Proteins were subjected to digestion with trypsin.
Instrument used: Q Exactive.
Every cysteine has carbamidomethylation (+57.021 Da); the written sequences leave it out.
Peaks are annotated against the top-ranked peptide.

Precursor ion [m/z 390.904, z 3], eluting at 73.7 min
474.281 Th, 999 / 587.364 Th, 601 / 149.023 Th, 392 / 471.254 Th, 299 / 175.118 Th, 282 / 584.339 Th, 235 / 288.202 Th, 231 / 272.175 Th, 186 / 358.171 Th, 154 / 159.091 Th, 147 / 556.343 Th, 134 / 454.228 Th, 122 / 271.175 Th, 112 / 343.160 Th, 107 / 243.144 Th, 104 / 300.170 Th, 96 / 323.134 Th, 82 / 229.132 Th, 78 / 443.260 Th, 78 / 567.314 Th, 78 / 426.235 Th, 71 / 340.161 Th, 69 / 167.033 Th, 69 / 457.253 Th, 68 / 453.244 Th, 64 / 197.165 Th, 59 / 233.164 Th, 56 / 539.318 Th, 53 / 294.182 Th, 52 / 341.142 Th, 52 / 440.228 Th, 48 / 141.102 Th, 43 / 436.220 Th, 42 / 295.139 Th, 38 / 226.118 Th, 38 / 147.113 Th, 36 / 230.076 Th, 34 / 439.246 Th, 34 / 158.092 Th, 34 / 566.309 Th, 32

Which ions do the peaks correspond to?
m/z 175.118: y1
m/z 288.202: y2
m/z 474.281: y3
m/z 587.364: y4
m/z 243.144: b2
m/z 358.171: b3
m/z 471.254: b4
m/z 584.339: b5
m/z 158.092: y1-NH3
m/z 271.175: y2-NH3
m/z 457.253: y3-NH3
m/z 229.132: y3-NH3++
m/z 226.118: b2-NH3
m/z 340.161: b3-H2O
m/z 341.142: b3-NH3
m/z 453.244: b4-H2O
m/z 454.228: b4-NH3
m/z 567.314: b5-NH3
m/z 443.260: a4
m/z 556.343: a5
m/z 230.076: internal ND
m/z 272.175: internal IW-CO
m/z 300.170: internal IW
m/z 343.160: internal NDL
m/z 159.091: immonium W

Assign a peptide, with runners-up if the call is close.
KNDLIIWIR
Conf.: secure

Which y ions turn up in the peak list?
y1, y2, y3 and y4.

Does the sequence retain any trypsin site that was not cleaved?
Yes, 1; the enzyme did not cut after K1.